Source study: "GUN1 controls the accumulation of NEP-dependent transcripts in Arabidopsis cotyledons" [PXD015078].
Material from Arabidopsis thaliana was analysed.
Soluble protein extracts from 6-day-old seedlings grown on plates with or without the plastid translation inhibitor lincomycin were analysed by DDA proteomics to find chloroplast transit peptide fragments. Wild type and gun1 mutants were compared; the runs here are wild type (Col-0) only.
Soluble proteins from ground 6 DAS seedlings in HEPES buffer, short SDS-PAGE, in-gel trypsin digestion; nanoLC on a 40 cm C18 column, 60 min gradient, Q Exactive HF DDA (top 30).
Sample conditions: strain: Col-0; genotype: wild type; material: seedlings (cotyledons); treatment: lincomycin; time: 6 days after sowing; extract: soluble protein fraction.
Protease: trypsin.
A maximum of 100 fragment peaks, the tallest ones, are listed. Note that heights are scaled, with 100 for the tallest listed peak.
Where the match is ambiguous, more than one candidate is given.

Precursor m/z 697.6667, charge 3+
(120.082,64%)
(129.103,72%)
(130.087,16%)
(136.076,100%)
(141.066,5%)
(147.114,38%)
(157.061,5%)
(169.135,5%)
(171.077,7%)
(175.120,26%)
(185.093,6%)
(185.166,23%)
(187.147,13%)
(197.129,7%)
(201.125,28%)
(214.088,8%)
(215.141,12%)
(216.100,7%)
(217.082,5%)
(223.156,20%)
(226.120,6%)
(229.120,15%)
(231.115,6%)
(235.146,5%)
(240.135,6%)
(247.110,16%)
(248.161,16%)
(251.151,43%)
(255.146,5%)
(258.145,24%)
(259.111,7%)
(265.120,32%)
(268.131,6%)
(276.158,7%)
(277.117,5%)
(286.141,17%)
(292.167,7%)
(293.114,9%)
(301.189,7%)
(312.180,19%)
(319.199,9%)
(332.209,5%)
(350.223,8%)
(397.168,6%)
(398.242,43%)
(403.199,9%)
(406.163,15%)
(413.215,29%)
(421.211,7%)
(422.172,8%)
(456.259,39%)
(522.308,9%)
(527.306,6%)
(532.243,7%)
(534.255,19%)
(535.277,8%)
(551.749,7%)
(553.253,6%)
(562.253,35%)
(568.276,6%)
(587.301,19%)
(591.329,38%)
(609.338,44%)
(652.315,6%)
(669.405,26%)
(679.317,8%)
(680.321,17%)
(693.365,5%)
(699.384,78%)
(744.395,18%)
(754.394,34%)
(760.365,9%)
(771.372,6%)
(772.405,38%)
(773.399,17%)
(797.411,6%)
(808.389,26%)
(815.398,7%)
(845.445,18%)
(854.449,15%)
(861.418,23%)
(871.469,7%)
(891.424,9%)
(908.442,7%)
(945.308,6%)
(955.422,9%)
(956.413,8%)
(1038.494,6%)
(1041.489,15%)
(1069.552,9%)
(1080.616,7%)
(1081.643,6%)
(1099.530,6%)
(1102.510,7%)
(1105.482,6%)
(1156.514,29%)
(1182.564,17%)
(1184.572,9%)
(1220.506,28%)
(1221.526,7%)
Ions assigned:
y1 147.114
y2 276.158
y3 413.215
y6 760.365
y7 861.418
y9 1105.482
y9^2+ 553.253
y10 1220.506
b2 251.151
b3 350.223
b5 522.308
b6 609.338
b7 772.405
b8 871.469
y1-18 129.103
y1-17 130.087
y2-18 258.145
y9-64 1041.489
y10-64 1156.514
b3-18 332.209
b6-18 591.329
b7-18 754.394
a2 223.156
internal ASYV 421.211
imm(Y) 136.076
Proposed peptide: HLVTASYVDDETSM[Oxidation]LHEK
ID confidence: 0.99
Modifications: oxidation on M14
Theoretical neutral mass: 2089.9626 Da
Precursor error: +7.5 ppm
Bond coverage: 12 of 17
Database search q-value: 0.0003
Neutral mass: 2089.978 Da